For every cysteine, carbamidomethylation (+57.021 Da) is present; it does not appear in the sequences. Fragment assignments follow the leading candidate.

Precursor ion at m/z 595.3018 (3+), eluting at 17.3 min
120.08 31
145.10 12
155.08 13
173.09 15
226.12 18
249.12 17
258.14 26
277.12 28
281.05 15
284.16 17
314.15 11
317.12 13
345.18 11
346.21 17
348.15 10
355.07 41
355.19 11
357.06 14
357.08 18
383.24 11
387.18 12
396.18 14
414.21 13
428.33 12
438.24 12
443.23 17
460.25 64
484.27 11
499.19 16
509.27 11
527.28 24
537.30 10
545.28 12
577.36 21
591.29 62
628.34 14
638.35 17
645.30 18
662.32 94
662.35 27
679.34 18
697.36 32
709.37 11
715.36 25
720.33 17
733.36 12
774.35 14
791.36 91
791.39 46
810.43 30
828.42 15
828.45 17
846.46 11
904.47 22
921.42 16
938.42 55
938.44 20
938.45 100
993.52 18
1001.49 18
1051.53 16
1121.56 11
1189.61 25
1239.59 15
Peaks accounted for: 120.08 is imm. F; 145.10 is a2; 155.08 is b2-18; 173.09 is b2; 226.12 is b3-18; 258.14 is y2-17; 277.12 is FE internal; 345.18 is b4; 346.21 is y3; 348.15 is FEA internal; 387.18 is y7-18^2; 396.18 is y7^2; 443.23 is y4-17; 460.25 is y4; 527.28 is b6-18; 591.29 is y5; 628.34 is b7-18; 645.30 is y6-17; 662.32 is y6; 715.36 is b8-18; 733.36 is b8; 774.35 is y7-17; 791.36 is y7; 828.45 is b9-18; 846.46 is b9; 921.42 is y8-17; 938.44 is y8; 993.52 is b10; 1051.53 is y9; 1239.59 is y11
Top candidate: ATATSITSIFEAMNAQK
How sure: near certain
Runners-up: none
Modified residues: none | Chemical formula: C76H126N20O27S | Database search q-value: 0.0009 | Measured neutral mass: 1782.884 Da

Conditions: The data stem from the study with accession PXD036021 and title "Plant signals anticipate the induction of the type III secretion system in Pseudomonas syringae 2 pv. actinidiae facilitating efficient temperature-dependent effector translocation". Sample origin: Pseudomonas syringae. Digestion enzyme: trypsin. What were the spectra measured on? TripleTOF 5600.